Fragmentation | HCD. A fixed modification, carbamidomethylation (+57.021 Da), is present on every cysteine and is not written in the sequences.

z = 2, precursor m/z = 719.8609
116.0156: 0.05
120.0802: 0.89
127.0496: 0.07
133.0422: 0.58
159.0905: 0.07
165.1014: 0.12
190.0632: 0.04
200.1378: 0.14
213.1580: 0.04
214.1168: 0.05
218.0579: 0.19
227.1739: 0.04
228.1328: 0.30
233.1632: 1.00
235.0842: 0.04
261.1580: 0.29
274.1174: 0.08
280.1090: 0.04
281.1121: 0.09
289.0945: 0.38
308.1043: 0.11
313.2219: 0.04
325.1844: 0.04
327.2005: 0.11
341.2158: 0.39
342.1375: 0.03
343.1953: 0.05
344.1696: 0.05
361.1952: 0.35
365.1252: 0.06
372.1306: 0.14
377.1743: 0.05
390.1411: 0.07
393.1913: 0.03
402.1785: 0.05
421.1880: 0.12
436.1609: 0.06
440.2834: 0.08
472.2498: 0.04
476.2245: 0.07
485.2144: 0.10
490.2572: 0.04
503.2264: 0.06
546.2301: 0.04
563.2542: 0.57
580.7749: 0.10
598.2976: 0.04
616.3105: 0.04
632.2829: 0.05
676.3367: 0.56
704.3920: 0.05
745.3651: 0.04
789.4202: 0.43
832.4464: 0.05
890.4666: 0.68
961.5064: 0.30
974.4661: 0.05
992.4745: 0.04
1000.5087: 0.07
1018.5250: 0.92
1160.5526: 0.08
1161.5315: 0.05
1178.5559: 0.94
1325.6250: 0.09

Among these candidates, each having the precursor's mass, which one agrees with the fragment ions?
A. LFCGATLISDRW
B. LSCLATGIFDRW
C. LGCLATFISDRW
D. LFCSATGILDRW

Candidate A.

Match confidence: 99%
Ion assignments:
120.0802: immonium F
133.0422: immonium C(cam)
159.0905: immonium W
190.0632: internal CG-CO
218.0579: internal CG
227.1739: internal LI
233.1632: a2
261.1580: b2
280.1090: internal FC-CO
289.0945: internal CGA
308.1043: internal FC
343.1953: internal GATL
344.1696: y2-NH3
361.1952: y2
365.1252: internal FCG
390.1411: internal CGAT
393.1913: a3
421.1880: b3
436.1609: internal FCGA
472.2498: y8-H2O++
476.2245: y3
546.2301: y4-NH3
563.2542: y4
580.7749: y10-H2O++
632.2829: b6-H2O
676.3367: y5
745.3651: b7-H2O
789.4202: y6
890.4666: y7
961.5064: y8
1000.5087: y9-H2O
1018.5250: y9
1160.5526: y10-H2O
1161.5315: y10-NH3
1178.5559: y10
1325.6250: y11